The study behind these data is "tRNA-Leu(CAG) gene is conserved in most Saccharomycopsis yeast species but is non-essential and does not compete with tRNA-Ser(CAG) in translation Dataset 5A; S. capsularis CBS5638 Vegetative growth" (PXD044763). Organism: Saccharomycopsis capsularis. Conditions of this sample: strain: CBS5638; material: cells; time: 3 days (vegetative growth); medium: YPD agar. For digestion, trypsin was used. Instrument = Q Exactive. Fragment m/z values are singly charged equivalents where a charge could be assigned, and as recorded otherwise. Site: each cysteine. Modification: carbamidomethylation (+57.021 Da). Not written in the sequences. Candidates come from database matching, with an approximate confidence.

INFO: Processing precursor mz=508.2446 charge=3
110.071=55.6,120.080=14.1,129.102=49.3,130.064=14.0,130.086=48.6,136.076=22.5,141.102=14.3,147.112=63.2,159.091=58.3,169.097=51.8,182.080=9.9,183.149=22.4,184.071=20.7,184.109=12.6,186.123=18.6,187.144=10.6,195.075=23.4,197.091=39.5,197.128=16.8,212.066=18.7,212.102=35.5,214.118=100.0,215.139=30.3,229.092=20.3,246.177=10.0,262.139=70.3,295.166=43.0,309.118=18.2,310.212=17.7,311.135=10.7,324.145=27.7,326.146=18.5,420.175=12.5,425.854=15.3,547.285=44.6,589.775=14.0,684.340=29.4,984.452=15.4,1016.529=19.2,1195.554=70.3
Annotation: immonium H (110.071), y1-H2O (129.102), y1-NH3 (130.086), y1 (147.112), immonium W (159.091), NP-CO internal (184.109), a2 (186.123), b2-NH3 (197.091), NP internal (212.102), b2 (214.118), NN internal (229.092), y2 (262.139), b3-NH3 (311.135), WH internal (324.145), NNP internal (326.146), y4 (547.285), y9-NH3++ (589.775), y5 (684.340), y7 (984.452), y9 (1195.554)
Ranking:
1. VNNPNNWHWVDK - 0.99
Mods: none | Formula: C69H95N21O19 | Precursor mass error: +0.4 ppm | Intensity explained: 66% | Peptide ends: one end was not made by the enzyme